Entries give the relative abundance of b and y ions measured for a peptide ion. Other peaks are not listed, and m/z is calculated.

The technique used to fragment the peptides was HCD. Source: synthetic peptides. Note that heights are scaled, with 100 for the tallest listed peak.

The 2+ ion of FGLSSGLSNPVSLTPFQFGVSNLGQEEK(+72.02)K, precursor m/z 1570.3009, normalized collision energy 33
[347.229,66%] [y(2)]  [605.314,39%] [y(4)]  [790.394,100%] [y(6)]  [863.426,38%] [b(9)]  [903.478,60%] [y(7)]  [1017.521,39%] [y(8)]
[1104.553,92%] [y(9)]  [1260.643,72%] [y(11)]  [1407.711,52%] [y(12)]  [1779.891,60%] [y(15)]

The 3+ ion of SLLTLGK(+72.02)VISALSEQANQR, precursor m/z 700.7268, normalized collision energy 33
[175.119,40%] [y(1)]  [201.123,48%] [b(2)]  [314.207,15%] [b(3)]  [373.183,25%] [y(6)++]  [415.255,8%] [b(4)]  [417.220,20%] [y(3)]
[488.258,26%] [y(4)]  [585.361,11%] [b(6)]  [616.316,43%] [y(5)]  [745.359,28%] [y(6)]  [785.477,11%] [b(7)]  [832.391,100%] [y(7)]
[945.475,31%] [y(8)]  [1016.512,20%] [y(9)]  [1103.544,49%] [y(10)]  [1216.628,24%] [y(11)]  [1315.696,9%] [y(12)]

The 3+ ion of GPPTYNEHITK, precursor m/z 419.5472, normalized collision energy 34
[147.113,100%] [y(1)]  [155.081,60%] [b(2)]  [248.160,43%] [y(2)]  [361.245,15%] [y(3)]  [498.303,19%] [y(4)]  [741.389,20%] [y(6)]
[904.452,25%] [y(7)]  [1005.500,28%] [y(8)]

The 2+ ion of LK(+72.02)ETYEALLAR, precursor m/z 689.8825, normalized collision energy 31
[175.119,27%] [y(1)]  [314.207,48%] [b(2)]  [359.240,14%] [y(3)]  [418.237,1%] [y(7)++]  [443.250,16%] [b(3)]  [454.224,3%] [b(7)++]
[472.324,6%] [y(4)]  [533.282,1%] [y(9)++]  [543.361,17%] [y(5)]  [544.298,5%] [b(4)]  [633.340,7%] [y(10)++]  [672.404,26%] [y(6)]
[707.361,2%] [b(5)]  [835.467,24%] [y(7)]  [907.441,1%] [b(7)]  [936.515,40%] [y(8)]  [1020.525,1%] [b(8)]  [1065.557,100%] [y(9)]
[1265.674,7%] [y(10)]

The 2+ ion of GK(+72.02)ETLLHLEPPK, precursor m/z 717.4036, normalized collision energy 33
[147.113,13%] [y(1)]  [244.166,35%] [y(2)]  [258.145,75%] [b(2)]  [341.218,100%] [y(3)]  [387.187,13%] [b(3)]  [470.261,7%] [y(4)]
[488.235,5%] [b(4)]  [524.313,4%] [y(9)++]  [583.345,4%] [y(5)]  [588.835,3%] [y(10)++]  [601.319,2%] [b(5)]  [688.893,3%] [y(11)++]
[720.404,17%] [y(6)]  [833.488,13%] [y(7)]  [851.462,12%] [b(7)]  [946.572,7%] [y(8)]  [964.546,14%] [b(8)]  [1047.620,21%] [y(9)]
[1093.589,34%] [b(9)]  [1176.662,36%] [y(10)]

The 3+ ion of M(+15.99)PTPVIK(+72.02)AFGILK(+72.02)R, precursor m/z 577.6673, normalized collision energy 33
[175.119,17%] [y(1)]  [244.663,3%] [y(3)++]  [245.095,17%] [b(2)]  [301.205,2%] [y(4)++]  [346.143,12%] [b(3)]  [375.235,15%] [y(2)]
[403.250,4%] [y(6)++]  [428.236,13%] [b(7)++]  [443.196,2%] [b(4)]  [463.754,3%] [b(8)++]  [488.319,45%] [y(3)]  [537.289,1%] [b(9)++]
[538.827,1%] [y(8)++]  [542.264,23%] [b(5)]  [601.403,20%] [y(4)]  [655.348,30%] [b(6)]  [658.425,100%] [y(5)]  [792.480,2%] [y(13)++]
[805.493,64%] [y(6)]  [855.464,12%] [b(7)]  [876.530,56%] [y(7)]  [926.502,15%] [b(8)]  [1076.646,8%] [y(8)]  [1130.591,3%] [b(10)]
[1189.730,1%] [y(9)]

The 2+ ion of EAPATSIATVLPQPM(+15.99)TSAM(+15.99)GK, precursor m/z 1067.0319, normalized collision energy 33
[147.113,5%] [y(1)]  [201.087,5%] [b(2)]  [204.134,10%] [y(2)]  [351.170,20%] [y(3)]  [369.177,7%] [b(4)]  [422.207,6%] [y(4)]
[470.225,10%] [b(5)]  [509.239,8%] [y(5)]  [540.247,6%] [y(10)++]  [557.257,9%] [b(6)]  [610.286,11%] [y(6)]  [670.341,12%] [b(7)]
[741.378,14%] [b(8)]  [842.425,9%] [b(9)]  [854.375,70%] [y(8)]  [1079.486,100%] [y(10)]  [1192.570,51%] [y(11)]  [1291.638,10%] [y(12)]
[1392.686,16%] [y(13)]  [1463.723,16%] [y(14)]